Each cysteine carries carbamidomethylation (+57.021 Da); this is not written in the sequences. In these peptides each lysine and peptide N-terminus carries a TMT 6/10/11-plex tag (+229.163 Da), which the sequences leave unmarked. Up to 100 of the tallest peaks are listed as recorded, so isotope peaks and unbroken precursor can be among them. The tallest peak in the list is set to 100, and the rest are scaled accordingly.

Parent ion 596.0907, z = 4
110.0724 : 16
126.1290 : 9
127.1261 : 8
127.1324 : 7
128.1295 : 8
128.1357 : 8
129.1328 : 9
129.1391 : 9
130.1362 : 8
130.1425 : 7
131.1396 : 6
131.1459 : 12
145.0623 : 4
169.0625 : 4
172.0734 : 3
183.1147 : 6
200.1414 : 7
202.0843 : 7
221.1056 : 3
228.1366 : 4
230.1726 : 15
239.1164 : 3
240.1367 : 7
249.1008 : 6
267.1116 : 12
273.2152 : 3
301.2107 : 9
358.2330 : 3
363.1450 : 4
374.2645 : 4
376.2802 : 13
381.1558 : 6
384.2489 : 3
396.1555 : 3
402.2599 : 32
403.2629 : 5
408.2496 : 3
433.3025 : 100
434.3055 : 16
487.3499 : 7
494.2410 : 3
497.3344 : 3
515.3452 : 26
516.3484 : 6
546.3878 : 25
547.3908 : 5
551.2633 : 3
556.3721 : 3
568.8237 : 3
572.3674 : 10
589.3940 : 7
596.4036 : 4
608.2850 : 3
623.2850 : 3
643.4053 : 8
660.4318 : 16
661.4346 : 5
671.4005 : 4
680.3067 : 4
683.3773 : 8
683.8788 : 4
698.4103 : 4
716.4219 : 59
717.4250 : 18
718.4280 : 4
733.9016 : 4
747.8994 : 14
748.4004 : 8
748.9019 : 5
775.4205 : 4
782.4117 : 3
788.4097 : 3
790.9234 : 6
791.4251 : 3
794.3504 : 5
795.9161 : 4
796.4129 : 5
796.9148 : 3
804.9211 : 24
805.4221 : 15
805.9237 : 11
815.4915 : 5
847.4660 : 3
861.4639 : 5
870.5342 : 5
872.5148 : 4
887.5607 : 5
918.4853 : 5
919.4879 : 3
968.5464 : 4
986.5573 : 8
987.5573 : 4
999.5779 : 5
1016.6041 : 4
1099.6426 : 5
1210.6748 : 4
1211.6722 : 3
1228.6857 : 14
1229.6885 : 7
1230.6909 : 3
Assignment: no reliable match
Measured neutral mass: 2380.334 Da

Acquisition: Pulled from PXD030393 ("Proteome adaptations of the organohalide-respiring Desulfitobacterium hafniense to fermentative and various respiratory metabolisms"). Biological source: Desulfitobacterium hafniense DCB-2. Recorded for this sample: strain: DCB-2; material: cells; extract: OFF-Gel peptide fraction; fraction: 05. Proteolytic enzyme: trypsin. Spectra were acquired by HCD fragmentation; the instrument was Orbitrap Fusion Lumos.